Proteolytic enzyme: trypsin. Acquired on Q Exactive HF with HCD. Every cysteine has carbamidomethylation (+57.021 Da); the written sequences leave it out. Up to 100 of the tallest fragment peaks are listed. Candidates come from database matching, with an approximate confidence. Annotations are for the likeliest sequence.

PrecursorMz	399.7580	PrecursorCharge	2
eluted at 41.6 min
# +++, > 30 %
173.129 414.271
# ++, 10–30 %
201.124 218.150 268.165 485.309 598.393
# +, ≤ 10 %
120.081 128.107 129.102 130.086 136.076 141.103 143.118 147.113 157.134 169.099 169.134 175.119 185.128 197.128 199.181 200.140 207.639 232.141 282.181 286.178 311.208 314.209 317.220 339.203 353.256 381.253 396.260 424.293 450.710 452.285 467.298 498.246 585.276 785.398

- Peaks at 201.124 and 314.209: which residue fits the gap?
  For a gap of 113.085, the match is leucine or isoleucine (L/I), with residue mass 113.084.

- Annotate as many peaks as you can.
  129.102,y1-H2O
130.086,y1-NH3
141.103,internal-AP-CO
147.113,y1
157.134,internal-IA-CO
169.099,internal-AP
169.134,internal-PV-CO
173.129,a2
185.128,internal-IA
197.128,internal-PV
200.140,y2-H2O
201.124,b2
207.639,y4++
218.150,y2
268.165,internal-APV
282.181,internal-IAP
314.209,b3
317.220,y3
339.203,internal-APVA
381.253,internal-IAPV
396.260,y4-H2O
414.271,y4
485.309,y5
598.393,y6

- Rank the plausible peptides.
  SLIAPVAK 0.99

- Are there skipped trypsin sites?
  It has none.